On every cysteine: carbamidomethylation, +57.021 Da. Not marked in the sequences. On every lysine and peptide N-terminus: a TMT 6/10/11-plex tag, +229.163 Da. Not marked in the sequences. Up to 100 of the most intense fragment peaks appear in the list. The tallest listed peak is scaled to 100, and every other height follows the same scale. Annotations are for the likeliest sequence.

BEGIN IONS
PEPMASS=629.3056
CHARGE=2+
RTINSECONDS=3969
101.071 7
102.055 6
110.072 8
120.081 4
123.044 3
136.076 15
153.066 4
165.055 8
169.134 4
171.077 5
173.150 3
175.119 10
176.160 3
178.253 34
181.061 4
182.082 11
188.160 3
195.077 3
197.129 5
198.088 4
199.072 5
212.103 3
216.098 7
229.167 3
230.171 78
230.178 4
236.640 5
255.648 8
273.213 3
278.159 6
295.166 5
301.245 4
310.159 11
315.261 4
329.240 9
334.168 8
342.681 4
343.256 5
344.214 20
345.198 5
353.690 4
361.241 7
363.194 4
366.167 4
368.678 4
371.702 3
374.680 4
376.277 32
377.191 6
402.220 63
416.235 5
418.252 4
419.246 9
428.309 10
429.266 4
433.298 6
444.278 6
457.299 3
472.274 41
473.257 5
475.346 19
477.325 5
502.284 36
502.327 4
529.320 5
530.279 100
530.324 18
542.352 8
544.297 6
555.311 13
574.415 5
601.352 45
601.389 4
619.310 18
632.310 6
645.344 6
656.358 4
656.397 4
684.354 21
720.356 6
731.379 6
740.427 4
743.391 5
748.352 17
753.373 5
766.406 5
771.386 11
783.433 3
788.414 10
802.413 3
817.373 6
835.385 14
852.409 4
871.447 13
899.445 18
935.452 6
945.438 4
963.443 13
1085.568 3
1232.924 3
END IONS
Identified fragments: whole tag (230.171) | b2 (472.274) | b4-CH4SO (684.354) | b1 (344.214) | b6-CH4SO (899.445) | b3 (619.310) | b4 (748.352) | immonium Y (136.076) | b5 (835.385) | b6 (963.443) | b3-CH4SO (555.311) | y1 (182.082) | b5-CH4SO (771.386) | immonium Q (101.071) | a2 (444.278) | b5-H2O (817.373) | a4 (720.356) | a6 (935.452) | immonium E (102.055) | y2 (295.166) | b6-H2O (945.438)
Proposed peptides: {"NQM(+15.99)ESQLY": 0.99}
Modifications: oxidation on M3
Calculated monoisotopic mass: 1256.5910 Da
Share of listed intensity explained: 32%
Bond coverage: 7 of 7
From protein: Methylenetetrahydrofolate reductase (Dhaf_0077, B8FY41)
Residues: 91-98
Taxon: Desulfitobacterium hafniense
Neutral mass: 1256.597 Da
Termini: one end was not made by the enzyme
Order not shown by the fragments: none

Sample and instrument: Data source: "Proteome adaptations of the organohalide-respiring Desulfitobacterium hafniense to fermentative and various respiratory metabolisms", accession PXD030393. The sample originates from Desulfitobacterium hafniense DCB-2. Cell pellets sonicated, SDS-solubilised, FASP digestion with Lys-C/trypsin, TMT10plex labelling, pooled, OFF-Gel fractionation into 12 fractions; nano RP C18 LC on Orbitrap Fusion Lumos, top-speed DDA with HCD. The sample: strain: DCB-2; material: cells; extract: OFF-Gel peptide fraction; fraction: 01. The digesting enzyme was trypsin. These are HCD spectra acquired on Orbitrap Fusion Lumos.